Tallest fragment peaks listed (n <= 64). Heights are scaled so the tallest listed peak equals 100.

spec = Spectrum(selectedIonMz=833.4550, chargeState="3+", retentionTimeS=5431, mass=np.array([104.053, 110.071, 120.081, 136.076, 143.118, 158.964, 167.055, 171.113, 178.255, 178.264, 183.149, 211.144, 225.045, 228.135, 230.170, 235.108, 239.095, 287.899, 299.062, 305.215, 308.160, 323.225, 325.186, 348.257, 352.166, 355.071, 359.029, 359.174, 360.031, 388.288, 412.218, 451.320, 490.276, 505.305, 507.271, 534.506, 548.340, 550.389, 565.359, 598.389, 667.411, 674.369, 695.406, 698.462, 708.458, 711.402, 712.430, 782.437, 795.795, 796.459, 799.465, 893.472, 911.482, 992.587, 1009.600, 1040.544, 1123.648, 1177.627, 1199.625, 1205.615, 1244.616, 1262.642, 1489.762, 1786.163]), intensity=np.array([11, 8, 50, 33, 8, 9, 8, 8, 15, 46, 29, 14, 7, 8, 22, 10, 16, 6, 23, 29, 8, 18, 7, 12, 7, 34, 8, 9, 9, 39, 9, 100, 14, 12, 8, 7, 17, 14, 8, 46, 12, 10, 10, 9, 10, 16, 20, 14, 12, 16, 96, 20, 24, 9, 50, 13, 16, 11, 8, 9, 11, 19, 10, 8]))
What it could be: {"EAYK(+304.21)DFFGINPISNFK(+304.21)": 0.99}
Mods: a TMTpro tag on K4 and a TMTpro tag on K16
Chemical formula: C106[13C]14H178N22[15N]4O31
Calculated monoisotopic mass: 2497.3502 Da
Precursor error: -2.8 ppm
Bonds covered: 10 of 15
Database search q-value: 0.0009
Taxon: Mus musculus
Neutral mass: 2497.343 Da
Labelled peaks:
- 451.320: y1
- 598.389: y2
- 712.430: y3
- 799.465: y4
- 1009.600: y6
- 505.305: y6^2
- 1123.648: y7
- 796.459: b4
- 911.482: b5
- 1205.615: b7
- 1262.642: b8
- 1489.762: b10
- 695.406: y3-17
- 782.437: y4-17
- 992.587: y6-17
- 893.472: b5-18
- 1040.544: b6-18
- 1244.616: b8-18
- 1177.627: a7
- 143.118: int(GI-28)
- 171.113: int(GI)
- 183.149: int(PI-28)
- 211.144: int(PI)
- 228.135: int(IN)
- 235.108: int(AY)
- 325.186: int(INP)
- 352.166: int(FFG)
- 412.218: int(NPIS)
- 548.340: int(K(+304.21)D)
- 667.411: int(AYK(+304.21))
- 711.402: int(YK(+304.21)D)
- 120.081: imm F
- 136.076: imm Y
- 305.215: whole tag

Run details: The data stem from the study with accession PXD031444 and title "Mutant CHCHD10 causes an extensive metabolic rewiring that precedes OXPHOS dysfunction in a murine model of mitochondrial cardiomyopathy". The sample originates from Mus musculus. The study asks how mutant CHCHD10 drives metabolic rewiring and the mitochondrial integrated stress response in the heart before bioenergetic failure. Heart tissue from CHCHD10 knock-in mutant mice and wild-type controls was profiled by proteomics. Conditions of this sample: material: heart. Enzyme used for proteolysis: trypsin. Fragment spectra were generated by HCD and measured on Orbitrap Fusion Lumos.